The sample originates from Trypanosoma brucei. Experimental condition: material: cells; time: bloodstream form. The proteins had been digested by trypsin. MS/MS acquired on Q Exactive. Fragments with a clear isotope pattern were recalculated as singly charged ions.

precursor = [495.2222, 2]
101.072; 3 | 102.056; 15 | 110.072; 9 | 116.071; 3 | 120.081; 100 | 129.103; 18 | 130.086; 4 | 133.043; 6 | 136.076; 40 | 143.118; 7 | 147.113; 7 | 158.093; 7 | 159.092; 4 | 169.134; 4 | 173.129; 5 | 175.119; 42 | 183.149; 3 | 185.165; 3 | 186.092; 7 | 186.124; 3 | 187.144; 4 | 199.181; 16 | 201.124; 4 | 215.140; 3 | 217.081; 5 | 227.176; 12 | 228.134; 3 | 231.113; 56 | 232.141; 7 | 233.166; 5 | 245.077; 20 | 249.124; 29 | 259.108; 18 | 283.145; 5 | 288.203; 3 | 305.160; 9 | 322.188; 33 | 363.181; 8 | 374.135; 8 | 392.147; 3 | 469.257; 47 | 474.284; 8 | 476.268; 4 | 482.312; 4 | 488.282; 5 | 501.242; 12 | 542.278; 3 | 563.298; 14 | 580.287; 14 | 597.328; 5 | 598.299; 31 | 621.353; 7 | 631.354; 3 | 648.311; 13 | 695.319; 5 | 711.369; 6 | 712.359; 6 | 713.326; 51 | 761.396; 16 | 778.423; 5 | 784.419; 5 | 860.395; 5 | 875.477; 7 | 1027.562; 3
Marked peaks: 175.119 = y1 +R | 322.188 = y2 +F | 469.257 = y3 +F | 598.299 = y4 +E | 713.326 = y5 +D | 860.395 = y6 +F | 392.147 = b3 +EFD | 158.093 = y1-NH3 | 305.160 = y2-NH3 | 580.287 = y4-H2O | 695.319 = y5-H2O | 259.108 = b2-H2O | 374.135 = b3-H2O | 102.056 = a1 | 249.124 = a2 | 217.081 = int. DE-CO | 245.077 = int. DE | 120.081 = imm. F
Sequences that fit:
#1 EFDEFFR, 0.99
PTMs: none
Molecular formula: C47H60N10O14
Precursor error: +0.8 ppm
Share of listed intensity explained: 54%
Bond coverage: 6 of 6
Species: Trypanosoma brucei
Order not fixed by the main ion series: none